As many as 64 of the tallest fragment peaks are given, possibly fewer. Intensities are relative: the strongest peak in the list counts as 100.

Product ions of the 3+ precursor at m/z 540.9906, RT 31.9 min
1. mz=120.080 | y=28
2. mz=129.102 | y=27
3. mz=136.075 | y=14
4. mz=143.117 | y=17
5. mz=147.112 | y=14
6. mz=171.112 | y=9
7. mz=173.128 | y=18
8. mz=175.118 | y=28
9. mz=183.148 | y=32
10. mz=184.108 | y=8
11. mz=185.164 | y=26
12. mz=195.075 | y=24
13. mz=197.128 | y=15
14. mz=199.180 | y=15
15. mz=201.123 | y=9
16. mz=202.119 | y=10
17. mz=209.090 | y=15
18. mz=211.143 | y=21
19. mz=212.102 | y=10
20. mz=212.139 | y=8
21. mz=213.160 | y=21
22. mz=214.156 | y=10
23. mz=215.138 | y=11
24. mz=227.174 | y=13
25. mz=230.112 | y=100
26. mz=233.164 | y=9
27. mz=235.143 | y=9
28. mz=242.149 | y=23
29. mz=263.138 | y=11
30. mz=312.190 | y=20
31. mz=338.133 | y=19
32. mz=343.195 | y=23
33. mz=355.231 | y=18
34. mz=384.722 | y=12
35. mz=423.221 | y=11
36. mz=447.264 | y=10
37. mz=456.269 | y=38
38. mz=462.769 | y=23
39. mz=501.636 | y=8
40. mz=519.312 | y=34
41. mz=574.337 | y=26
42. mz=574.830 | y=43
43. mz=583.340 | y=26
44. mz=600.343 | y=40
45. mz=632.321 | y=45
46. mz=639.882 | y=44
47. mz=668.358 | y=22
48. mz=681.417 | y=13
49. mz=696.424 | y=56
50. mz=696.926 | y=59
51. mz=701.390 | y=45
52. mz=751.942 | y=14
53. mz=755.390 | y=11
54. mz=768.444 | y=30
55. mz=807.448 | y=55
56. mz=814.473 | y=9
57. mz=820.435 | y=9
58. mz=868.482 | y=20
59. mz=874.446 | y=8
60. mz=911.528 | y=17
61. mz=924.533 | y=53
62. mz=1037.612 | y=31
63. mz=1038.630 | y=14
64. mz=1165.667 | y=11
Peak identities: 175.118 -> y1, 681.417 -> y5, 768.444 -> y6, 384.722 -> y6++, 924.533 -> y8, 462.769 -> y8++, 1037.612 -> y9, 519.312 -> y9++, 1165.667 -> y10, 583.340 -> y10++, 639.882 -> y11++, 696.424 -> y12++, 230.112 -> b2, 343.195 -> b3, 574.337 -> y10-H2O++, 574.830 -> y10-NH3++, 751.942 -> y13-NH3++, 212.102 -> b2-H2O, 202.119 -> a2, 355.231 -> internal-QLL, 696.926 -> y12++ isotope
Match: TQLLQLGVSHQLKR, 99%
Modified residues: none
Elemental formula: C71H125N23O20
Calculated mass: 1619.9471 Da
Precursor mass error: +1.8 ppm
Bonds covered: 8 of 13
Protein: Aurora kinase (air-1, G5EDL3)
Residues: 78-91
Precursor neutral mass: 1619.950 Da

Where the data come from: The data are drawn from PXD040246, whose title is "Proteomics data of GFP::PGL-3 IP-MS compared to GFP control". The biological source of the sample is Caenorhabditis elegans. Cleaved with trypsin. MS instrument: Orbitrap Exploris 480 | fragmentation: HCD.